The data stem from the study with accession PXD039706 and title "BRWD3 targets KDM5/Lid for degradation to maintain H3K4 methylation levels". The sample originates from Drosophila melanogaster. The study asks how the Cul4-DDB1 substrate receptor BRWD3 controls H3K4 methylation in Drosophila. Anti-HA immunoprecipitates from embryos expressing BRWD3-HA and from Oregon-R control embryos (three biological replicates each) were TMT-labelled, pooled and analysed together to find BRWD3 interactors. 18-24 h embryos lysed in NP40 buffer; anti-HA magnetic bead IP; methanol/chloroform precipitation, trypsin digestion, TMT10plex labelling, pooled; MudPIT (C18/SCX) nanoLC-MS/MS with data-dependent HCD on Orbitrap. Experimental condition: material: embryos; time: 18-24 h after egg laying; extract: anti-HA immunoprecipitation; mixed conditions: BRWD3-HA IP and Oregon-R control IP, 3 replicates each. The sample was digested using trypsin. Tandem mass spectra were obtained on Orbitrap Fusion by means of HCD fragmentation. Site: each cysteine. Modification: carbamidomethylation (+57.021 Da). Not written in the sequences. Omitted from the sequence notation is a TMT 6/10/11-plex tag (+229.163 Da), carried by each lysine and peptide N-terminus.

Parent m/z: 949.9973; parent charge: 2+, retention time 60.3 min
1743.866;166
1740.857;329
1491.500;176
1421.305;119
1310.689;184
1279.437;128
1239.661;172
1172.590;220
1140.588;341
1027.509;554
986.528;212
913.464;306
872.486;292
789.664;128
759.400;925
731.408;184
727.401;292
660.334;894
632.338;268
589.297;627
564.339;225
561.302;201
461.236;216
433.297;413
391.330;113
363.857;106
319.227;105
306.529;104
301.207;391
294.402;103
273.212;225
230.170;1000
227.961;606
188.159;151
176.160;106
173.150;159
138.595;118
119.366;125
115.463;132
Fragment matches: 230.170 [intact tag], 273.212 [a1], 301.207 [b1], 433.297 [y2], 461.236 [b2], 561.302 [a3], 564.339 [y3], 589.297 [b3], 632.338 [a4], 660.334 [b4], 727.401 [y4], 731.408 [a5], 759.400 [b5], 872.486 [b6], 913.464 [y6], 986.528 [b7], 1027.509 [y7], 1140.588 [y8], 1172.590 [b9], 1239.661 [y9], 1310.689 [y10]
Putative IDs:
- ACQAVLNGEYMGK, 0.99
PTMs: only the fixed ones
Molecular formula: C76[13C]8H137N19[15N]2O24S2
Mass error: +0.2 ppm
Explained intensity: 73%
Cleavages seen: 10 of 12
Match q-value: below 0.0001
Measured neutral mass: 1897.980 Da